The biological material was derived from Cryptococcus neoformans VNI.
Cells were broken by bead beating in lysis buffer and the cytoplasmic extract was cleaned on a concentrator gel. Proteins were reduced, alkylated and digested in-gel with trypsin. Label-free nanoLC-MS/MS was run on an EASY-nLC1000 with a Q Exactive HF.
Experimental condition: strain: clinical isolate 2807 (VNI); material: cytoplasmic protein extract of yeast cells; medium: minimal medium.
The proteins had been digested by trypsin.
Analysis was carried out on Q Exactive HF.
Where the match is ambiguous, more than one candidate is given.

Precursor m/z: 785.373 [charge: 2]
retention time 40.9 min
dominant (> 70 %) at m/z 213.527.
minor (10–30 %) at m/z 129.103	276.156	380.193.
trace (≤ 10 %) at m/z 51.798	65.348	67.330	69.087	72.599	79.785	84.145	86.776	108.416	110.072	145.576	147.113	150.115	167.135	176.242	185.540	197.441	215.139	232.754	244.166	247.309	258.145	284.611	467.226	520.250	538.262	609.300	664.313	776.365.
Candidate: EIHSAAGGEDVLDEK
Est. probability: 99%
Mods: none | Theoretical neutral mass: 1568.7318 Da | Intensity explained: 43% | Bonds covered: 7 of 14 | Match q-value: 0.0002 | Order not fixed by the main ion series: E1-I2, G7-D13
Peak identities:
ion	m/z
b3	380.193
y2	276.156
y1-H2O	129.103
immonium H	110.072
y1	147.113
b4	467.226
prec-H2O²⁺	776.365
y13²⁺	664.313
b5-H2O	520.250
b6	609.300
a2	215.139
b5	538.262
y2-H2O	258.145